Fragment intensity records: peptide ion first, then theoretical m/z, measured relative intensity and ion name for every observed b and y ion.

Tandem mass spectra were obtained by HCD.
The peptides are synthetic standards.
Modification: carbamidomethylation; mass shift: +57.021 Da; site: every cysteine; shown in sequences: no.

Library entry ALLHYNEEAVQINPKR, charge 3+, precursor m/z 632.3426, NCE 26
175.119 [15] "y1", 185.128 [18] "b2", 257.658 [4] "y4^2+", 314.200 [13] "y5^2+"
378.230 [15] "y6^2+", 400.267 [39] "y3", 421.214 [4] "b7^2+", 427.764 [19] "y7^2+"
435.271 [17] "b4", 463.283 [12] "y8^2+", 485.735 [25] "b8^2+", 514.310 [55] "y4"
521.254 [34] "b9^2+", 570.788 [20] "b10^2+", 598.335 [11] "b5", 627.394 [78] "y5"
634.817 [13] "b11^2+", 649.347 [16] "y11^2+", 730.878 [62] "y12^2+", 755.452 [83] "y6"
799.408 [66] "y13^2+", 841.420 [12] "b7", 854.521 [23] "y7", 855.950 [25] "y14^2+"
925.558 [10] "y8", 970.463 [32] "b8", 1041.500 [100] "b9", 1140.568 [33] "b10"
1268.627 [13] "b11"

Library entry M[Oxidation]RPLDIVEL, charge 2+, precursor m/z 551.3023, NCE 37
132.102 [21] "y1", 261.145 [2] "y2", 304.144 [4] "b2", 315.157 [5] "b5^2+"
514.281 [2] "b4", 629.308 [100] "b5", 742.392 [63] "b6", 841.460 [18] "b7"
970.503 [7] "b8"

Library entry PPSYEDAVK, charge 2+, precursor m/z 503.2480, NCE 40
147.113 [100] "y1", 195.113 [15] "b2", 246.181 [19] "y2", 282.145 [8] "b3"
317.218 [34] "y3", 432.245 [20] "y4", 445.208 [11] "b4", 454.722 [19] "y8^2+"
574.251 [20] "b5", 689.278 [38] "b6", 724.351 [19] "y6", 760.315 [14] "b7"
811.383 [35] "y7", 859.383 [3] "b8", 908.436 [27] "y8"

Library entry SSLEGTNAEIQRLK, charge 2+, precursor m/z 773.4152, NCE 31
147.113 [12] "y1", 175.071 [16] "b2", 260.197 [9] "y2", 288.155 [22] "b3"
416.298 [24] "y3", 417.198 [17] "b4", 474.219 [3] "b5", 486.285 [6] "y8^2+"
536.809 [9] "y9^2+", 544.357 [37] "y4", 565.320 [50] "y10^2+", 575.267 [3] "b6"
629.841 [47] "y11^2+", 643.820 [7] "b12^2+", 657.441 [37] "y5", 686.383 [50] "y12^2+"
689.310 [3] "b7", 700.362 [3] "b13^2+", 729.899 [16] "y13^2+", 760.347 [9] "b8"
786.483 [44] "y6", 857.520 [41] "y7", 889.390 [4] "b9", 971.563 [53] "y8"
1072.611 [24] "y9", 1129.632 [100] "y10", 1258.675 [44] "y11", 1286.634 [7] "b12"
1371.759 [7] "y12", 1399.718 [6] "b13"

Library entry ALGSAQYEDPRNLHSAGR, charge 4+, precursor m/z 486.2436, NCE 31
175.119 [1] "y1", 185.128 [7] "b2", 232.140 [1] "y2", 242.150 [1] "b3"
264.138 [2] "y5^2+", 303.178 [1] "y3", 329.182 [1] "b4", 336.521 [12] "y9^3+"
390.210 [6] "y4", 417.878 [1] "y11^3+", 455.752 [1] "y8^2+", 472.232 [1] "y12^3+"
504.278 [100] "y9^2+", 514.918 [1] "y13^3+", 527.268 [3] "y5", 528.278 [1] "b6"
538.597 [2] "y14^3+", 561.792 [2] "y10^2+", 567.608 [1] "y15^3+", 586.615 [1] "y16^3+"
626.313 [6] "y11^2+", 707.845 [24] "y12^2+", 708.349 [18] "b13^2+", 754.395 [1] "y7"
771.874 [9] "y13^2+", 807.393 [5] "y14^2+", 879.419 [1] "y16^2+", 1007.549 [1] "y9"

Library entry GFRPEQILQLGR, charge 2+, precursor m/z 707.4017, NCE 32
175.119 [31] "y1", 205.097 [13] "b2", 232.140 [9] "y2", 345.224 [7] "y3"
361.198 [52] "b3", 414.722 [6] "b7^2+", 471.264 [8] "b8^2+", 473.283 [6] "y4"
527.306 [15] "y9^2+", 535.293 [5] "b9^2+", 586.367 [12] "y5", 587.294 [19] "b5"
591.835 [2] "b10^2+", 605.357 [5] "y10^2+", 678.891 [5] "y11^2+", 699.451 [6] "y6"
715.352 [9] "b6", 827.510 [22] "y7", 828.436 [18] "b7", 941.520 [18] "b8"
956.552 [8] "y8", 1053.605 [100] "y9", 1069.579 [20] "b9", 1182.663 [7] "b10"
1239.684 [14] "b11"

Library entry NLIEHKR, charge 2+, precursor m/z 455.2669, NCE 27
175.119 [17] "y1", 228.134 [42] "b2", 303.214 [4] "y2", 341.218 [12] "b3"
341.703 [29] "y5^2+", 398.245 [19] "y6^2+", 440.273 [18] "y3", 569.315 [57] "y4"
682.399 [100] "y5", 735.415 [4] "b6"

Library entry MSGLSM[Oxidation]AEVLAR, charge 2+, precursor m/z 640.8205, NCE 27
175.119 [11] "y1", 219.080 [25] "b2", 246.156 [18] "y2", 276.101 [45] "b3"
359.240 [23] "y3", 389.185 [17] "b4", 403.215 [5] "y7^2+", 446.731 [23] "y8^2+"
458.309 [19] "y4", 476.217 [6] "b5", 503.273 [7] "y9^2+", 531.784 [16] "y10^2+"
575.300 [32] "y11^2+", 587.351 [23] "y5", 658.388 [43] "y6", 694.290 [3] "b7"
805.424 [30] "y7", 823.332 [3] "b8", 892.456 [100] "y8", 922.401 [3] "b9"
1005.540 [7] "y9", 1035.485 [2] "b10", 1062.561 [22] "y10", 1106.522 [1] "b11"
1149.593 [14] "y11"

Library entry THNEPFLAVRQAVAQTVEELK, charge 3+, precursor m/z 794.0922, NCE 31
147.113 [19] "y1", 239.114 [94] "b2", 260.197 [22] "y2", 353.157 [15] "b3"
389.239 [10] "y3", 482.199 [27] "b4", 518.282 [7] "y4", 583.309 [6] "b10^2+"
617.350 [7] "y5", 732.391 [9] "b13^2+", 771.436 [8] "y14^2+", 831.939 [10] "b15^2+"
917.494 [8] "y8", 950.039 [71] "y17^2+", 1014.560 [23] "y18^2+", 1061.040 [11] "b19^2+"
1071.581 [100] "y19^2+"

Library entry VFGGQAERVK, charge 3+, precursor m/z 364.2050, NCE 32
147.113 [14] "y1", 246.181 [5] "y2", 247.144 [5] "b2", 301.685 [3] "y5^2+"
365.714 [6] "y6^2+", 394.225 [15] "y7^2+", 402.282 [21] "y3", 422.735 [39] "y8^2+"
496.270 [15] "y9^2+", 531.325 [36] "y4", 602.362 [100] "y5", 730.421 [13] "y6"
787.442 [27] "y7", 844.464 [51] "y8"

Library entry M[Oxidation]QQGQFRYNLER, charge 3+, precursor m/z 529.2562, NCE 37
175.119 [75] "y1", 276.101 [11] "b2", 304.162 [8] "y2", 404.160 [2] "b3"
417.246 [10] "y3", 425.730 [11] "y6^2+", 499.264 [32] "y7^2+", 531.289 [13] "y4"
563.294 [13] "y8^2+", 591.804 [100] "y9^2+", 655.834 [70] "y10^2+", 694.352 [27] "y5"
719.863 [21] "y11^2+"

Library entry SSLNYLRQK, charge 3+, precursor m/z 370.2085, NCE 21
147.113 [3] "y1", 175.071 [14] "b2", 272.682 [1] "y4^2+", 275.171 [1] "y2"
354.214 [8] "y5^2+", 411.235 [38] "y6^2+", 431.272 [5] "y3", 467.777 [100] "y7^2+"
511.293 [68] "y8^2+", 544.357 [9] "y4", 707.420 [10] "y5", 821.463 [9] "y6"